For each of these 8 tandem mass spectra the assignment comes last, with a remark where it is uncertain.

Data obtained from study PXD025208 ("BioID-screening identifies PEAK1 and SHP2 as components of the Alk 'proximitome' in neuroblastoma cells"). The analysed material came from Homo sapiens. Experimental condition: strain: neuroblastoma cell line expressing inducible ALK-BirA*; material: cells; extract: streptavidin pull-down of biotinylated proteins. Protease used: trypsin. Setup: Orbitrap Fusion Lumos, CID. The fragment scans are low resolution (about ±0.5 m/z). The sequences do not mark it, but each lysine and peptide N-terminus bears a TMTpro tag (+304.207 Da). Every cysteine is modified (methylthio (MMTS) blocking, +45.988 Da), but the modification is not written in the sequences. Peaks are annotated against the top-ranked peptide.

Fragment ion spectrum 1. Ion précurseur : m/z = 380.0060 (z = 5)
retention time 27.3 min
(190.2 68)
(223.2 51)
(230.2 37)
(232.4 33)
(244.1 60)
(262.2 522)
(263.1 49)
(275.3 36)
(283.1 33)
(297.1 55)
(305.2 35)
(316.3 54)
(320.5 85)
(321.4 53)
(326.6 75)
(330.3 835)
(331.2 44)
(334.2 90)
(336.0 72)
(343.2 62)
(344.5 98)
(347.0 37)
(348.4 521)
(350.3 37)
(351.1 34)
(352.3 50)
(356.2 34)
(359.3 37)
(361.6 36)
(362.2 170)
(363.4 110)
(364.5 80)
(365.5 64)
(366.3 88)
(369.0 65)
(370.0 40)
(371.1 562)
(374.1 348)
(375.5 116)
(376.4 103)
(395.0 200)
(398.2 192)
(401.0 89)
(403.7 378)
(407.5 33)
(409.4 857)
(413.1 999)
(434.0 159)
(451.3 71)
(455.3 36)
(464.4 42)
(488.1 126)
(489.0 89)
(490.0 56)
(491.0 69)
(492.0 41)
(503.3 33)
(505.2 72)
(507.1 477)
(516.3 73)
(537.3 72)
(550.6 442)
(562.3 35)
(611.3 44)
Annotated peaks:
- y2, 262.2
- y4, 434.0
- y5, 505.2
- y6, 562.3
- y7++, 330.3
- y11+++, 401.0
- b3++, 348.4
- b6++, 550.6
- b7+++, 413.1
- b11+++, 507.1
- b10+++ or y5-NH3, 488.1
Peptide call: RPHQYLHPGAGDSR via the M+1 peak [0.95]

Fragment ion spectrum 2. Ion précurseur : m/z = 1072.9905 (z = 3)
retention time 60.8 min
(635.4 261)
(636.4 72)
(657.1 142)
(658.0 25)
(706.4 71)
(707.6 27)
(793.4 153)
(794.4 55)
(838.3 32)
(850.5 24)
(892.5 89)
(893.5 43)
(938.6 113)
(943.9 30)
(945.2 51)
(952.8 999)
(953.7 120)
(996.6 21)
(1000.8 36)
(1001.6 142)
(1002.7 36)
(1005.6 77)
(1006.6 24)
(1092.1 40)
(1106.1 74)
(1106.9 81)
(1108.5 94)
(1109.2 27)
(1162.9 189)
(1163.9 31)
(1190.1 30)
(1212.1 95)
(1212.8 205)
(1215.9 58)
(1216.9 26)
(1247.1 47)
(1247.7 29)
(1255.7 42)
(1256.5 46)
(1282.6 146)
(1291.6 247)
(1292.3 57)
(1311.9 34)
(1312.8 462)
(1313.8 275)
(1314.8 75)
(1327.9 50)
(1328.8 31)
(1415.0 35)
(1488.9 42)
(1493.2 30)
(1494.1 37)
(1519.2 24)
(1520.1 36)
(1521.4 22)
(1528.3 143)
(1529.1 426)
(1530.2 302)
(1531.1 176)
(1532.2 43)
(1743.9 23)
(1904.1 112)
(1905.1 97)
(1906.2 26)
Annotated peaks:
- y3, 635.4
- y4, 706.4
- y5, 793.4
- y6, 892.5
- y7, 1005.6
- y9, 1215.9
- y10, 1312.8
- y10++, 657.1
- y13++, 945.2
- y16++, 1108.5
- b3, 1001.6
- b6, 1327.9
- b9, 1904.1
- b9++, 952.8
- b12++, 1106.1
- b13++, 1162.9
- b14++, 1212.1
- b16++, 1291.6
- b16-H2O++ or b16-NH3++, 1282.6
- y3 iso1, 636.4
- y4 iso1, 707.6
- y5 iso1, 794.4
- y6 iso1, 893.5
- b3 iso1, 1002.7
- y7 iso1, 1006.6
- y9 iso1, 1216.9
- y10 iso1, 1313.8
- b6 iso1, 1328.8
- b9 iso1, 1905.1
Peptide call: TKYPTQSGKPPLLVSAPSK via the M+1 peak [0.99]

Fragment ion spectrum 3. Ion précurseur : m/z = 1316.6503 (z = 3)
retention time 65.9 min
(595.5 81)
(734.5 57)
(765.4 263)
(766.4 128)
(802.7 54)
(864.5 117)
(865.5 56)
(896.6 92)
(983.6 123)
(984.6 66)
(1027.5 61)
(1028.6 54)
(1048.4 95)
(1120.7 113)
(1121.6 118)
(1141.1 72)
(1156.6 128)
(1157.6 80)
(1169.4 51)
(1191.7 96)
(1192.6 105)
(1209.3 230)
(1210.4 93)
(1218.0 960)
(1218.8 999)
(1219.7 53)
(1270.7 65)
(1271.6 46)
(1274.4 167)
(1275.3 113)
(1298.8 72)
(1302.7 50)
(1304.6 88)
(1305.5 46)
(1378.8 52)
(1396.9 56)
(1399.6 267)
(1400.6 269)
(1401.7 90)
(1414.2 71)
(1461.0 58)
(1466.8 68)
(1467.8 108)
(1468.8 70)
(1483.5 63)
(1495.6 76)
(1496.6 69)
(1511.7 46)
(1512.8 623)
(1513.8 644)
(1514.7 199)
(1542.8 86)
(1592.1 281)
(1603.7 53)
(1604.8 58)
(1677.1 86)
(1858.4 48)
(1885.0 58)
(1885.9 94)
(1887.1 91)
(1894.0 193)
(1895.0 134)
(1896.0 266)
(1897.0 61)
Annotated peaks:
- y3, 595.5
- y6, 896.6
- y7, 983.6
- y8, 1120.7
- y9, 1191.7
- y11, 1466.8
- y12, 1603.7
- y16++, 1048.4
- y18++, 1141.1
- y20++, 1218.0
- y24++, 1461.0
- b6, 864.5
- b7, 1027.5
- b8, 1156.6
- b9, 1270.7
- b10, 1399.6
- b11, 1512.8
- b22++, 1378.8
- b23++, 1414.2
- b28++, 1677.1
- y10-NH3, 1302.7
- y20-H2O++, 1209.3
- b11-NH3, 1495.6
- b5 or y5, 765.4
- y26++ or b26++, 1592.1
- b6 iso1, 865.5
- y7 iso1, 984.6
- b8 iso1, 1157.6
- b9 iso1, 1271.6
- b10 iso1, 1400.6
- b11-NH3 iso1, 1496.6
- b11 iso1, 1513.8
- y12 iso1, 1604.8
Peptide call: SGNSDVYENEIPGGQYTN[Deamidated]LHFQAHSMGLGSK via the M+1 peak [0.40] / SGNSDVYENEIPGGQYTNLHFQ[Deamidated]AHSMGLGSK via the M+1 peak [0.35] / SGN[Deamidated]SDVYENEIPGGQYTNLHFQAHSMGLGSK via the M+1 peak [0.05] / SGNSDVYENEIPGGQ[Deamidated]YTNLHFQAHSMGLGSK via the M+1 peak [0.05]

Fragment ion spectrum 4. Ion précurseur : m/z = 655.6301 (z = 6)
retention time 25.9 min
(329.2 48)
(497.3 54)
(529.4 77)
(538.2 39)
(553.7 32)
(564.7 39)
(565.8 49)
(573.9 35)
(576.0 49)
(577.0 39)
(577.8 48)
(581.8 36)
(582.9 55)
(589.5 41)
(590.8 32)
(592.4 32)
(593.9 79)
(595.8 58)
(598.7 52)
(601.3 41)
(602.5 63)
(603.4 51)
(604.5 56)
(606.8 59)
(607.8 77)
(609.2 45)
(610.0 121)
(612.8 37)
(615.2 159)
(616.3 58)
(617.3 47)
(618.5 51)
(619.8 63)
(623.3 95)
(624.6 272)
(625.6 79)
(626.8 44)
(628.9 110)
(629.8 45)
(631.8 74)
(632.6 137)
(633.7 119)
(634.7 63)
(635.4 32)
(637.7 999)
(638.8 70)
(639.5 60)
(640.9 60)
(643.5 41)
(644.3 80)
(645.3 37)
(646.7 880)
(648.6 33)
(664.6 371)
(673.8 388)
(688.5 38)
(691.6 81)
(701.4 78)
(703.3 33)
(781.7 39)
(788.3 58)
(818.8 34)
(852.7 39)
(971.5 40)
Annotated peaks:
- y4, 497.3
- y5, 644.3
- y6, 701.4
- y7, 788.3
- y12++, 624.6
- b2, 529.4
- y5 iso1, 645.3
Peptide call: SHQSSYGQHGSGSSQSSGYGQHGSSSGQTSGFGQHR via the M+1 peak [0.90]

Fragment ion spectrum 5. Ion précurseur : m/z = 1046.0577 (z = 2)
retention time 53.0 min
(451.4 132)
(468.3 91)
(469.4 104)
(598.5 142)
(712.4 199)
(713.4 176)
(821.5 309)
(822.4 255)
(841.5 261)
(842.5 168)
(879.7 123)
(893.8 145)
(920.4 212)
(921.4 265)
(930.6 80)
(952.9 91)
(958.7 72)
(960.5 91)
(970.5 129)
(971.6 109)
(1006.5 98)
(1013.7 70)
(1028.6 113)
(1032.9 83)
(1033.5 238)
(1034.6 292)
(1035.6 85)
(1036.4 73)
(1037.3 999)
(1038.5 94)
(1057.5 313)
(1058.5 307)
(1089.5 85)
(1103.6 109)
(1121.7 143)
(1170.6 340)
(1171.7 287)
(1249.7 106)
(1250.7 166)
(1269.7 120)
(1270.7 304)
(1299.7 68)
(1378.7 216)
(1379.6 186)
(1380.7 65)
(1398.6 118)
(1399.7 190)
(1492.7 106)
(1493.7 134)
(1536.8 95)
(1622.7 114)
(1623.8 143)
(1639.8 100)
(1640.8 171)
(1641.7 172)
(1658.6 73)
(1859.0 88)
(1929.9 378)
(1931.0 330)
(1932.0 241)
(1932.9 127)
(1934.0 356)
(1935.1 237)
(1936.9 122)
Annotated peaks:
- y1, 451.4
- y2, 598.5
- y3, 712.4
- y4, 841.5
- y5, 970.5
- y6, 1057.5
- y7, 1170.6
- y8, 1269.7
- y9, 1398.6
- b1, 468.3
- b4, 821.5
- b5, 920.4
- b6, 1033.5
- b8, 1249.7
- b9, 1378.7
- b10, 1492.7
- b11, 1639.8
- y11 or b11-NH3, 1622.7
- y4 iso1, 842.5
- y7 iso1, 1171.7
- b9 iso1, 1379.6
Peptide call: YSHEVLSEENFK via the M+1 peak [0.99]

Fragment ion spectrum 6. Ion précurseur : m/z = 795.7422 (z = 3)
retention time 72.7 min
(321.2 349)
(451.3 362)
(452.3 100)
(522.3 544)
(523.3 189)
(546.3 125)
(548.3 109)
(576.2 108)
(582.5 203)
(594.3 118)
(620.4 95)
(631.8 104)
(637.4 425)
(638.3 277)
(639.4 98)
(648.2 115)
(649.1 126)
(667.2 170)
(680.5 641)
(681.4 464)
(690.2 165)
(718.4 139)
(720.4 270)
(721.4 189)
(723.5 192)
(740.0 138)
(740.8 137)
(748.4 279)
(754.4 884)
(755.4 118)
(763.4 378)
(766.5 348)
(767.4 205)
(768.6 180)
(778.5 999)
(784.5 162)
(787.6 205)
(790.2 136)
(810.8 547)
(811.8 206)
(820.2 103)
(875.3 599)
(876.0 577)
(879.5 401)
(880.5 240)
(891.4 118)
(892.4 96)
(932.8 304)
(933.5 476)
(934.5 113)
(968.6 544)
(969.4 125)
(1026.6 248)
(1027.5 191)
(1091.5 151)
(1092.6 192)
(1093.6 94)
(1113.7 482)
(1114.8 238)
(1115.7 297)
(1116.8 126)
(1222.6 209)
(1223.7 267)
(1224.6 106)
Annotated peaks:
- y1, 451.3
- y2, 522.3
- y3, 637.4
- y4, 766.5
- y5, 879.5
- y6, 1026.6
- y7++, 582.5
- y8++, 648.2
- b3, 594.3
- b6, 891.4
- b8, 1091.5
- b8++, 546.3
- b9, 1222.6
- b10++, 680.5
- b11++, 754.4
- b12++, 810.8
- b13++, 875.3
- b14++, 932.8
- y3-NH3, 620.4
- y1 iso1, 452.3
- y2 iso1, 523.3
- y4 iso1, 767.4
- y5 iso1, 880.5
- y6 iso1, 1027.5
Peptide call: GMTPAEAEMHFLEN[Deamidated]AK [0.99]

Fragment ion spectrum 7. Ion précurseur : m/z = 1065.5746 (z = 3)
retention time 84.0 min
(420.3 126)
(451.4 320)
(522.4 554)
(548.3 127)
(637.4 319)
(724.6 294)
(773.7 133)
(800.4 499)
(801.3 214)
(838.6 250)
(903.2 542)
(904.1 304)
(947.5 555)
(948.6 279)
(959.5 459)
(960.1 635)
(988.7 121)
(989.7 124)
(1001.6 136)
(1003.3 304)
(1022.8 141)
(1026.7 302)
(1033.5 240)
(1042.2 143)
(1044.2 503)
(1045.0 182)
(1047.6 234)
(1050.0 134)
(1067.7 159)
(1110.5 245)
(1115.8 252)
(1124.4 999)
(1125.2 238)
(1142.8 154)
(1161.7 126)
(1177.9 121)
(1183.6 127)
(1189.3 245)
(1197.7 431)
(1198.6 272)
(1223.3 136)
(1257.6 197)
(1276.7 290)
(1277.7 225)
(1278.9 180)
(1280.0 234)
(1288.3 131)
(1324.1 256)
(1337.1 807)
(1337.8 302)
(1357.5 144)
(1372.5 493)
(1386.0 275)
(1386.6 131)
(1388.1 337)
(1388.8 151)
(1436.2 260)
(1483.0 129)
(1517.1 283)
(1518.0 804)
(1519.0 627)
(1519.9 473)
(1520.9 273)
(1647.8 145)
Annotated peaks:
- y1, 451.4
- y2, 522.4
- y3, 637.4
- y4, 800.4
- y5, 947.5
- y8, 1276.7
- y11, 1647.8
- y15++, 1223.3
- y18++, 1388.1
- b1, 420.3
- b7++, 724.6
- b9++, 838.6
- b10++, 903.2
- b11++, 959.5
- b12++, 1003.3
- b13++, 1067.7
- b14++, 1124.4
- b15++, 1197.7
- b17++, 1337.1
- b18++, 1372.5
- y4 iso1, 801.3
- y5 iso1, 948.6
- y8 iso1, 1277.7
Peptide call: DSIEKEHVEEISELFYDAK via the M+1 peak [0.99]

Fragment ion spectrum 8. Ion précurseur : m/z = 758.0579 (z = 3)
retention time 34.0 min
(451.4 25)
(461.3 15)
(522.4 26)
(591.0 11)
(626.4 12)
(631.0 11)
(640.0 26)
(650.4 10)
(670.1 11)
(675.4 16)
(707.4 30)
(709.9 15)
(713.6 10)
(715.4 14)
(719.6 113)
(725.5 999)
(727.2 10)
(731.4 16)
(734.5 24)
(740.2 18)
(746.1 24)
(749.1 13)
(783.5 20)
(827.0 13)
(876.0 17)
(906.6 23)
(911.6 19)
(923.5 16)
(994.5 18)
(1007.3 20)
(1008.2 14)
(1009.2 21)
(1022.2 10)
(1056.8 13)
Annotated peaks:
- y1, 451.4
- y2, 522.4
- y4, 707.4
- b8++, 640.0
- b11-H3PO4++, 734.5
- precursor-H3PO4+++, 725.5
Peptide call: RPLS[Phospho]SSHEASEGQAK [0.35] / RPLSSS[Phospho]HEASEGQAK [0.35] / RPLSS[Phospho]SHEASEGQAK [0.25]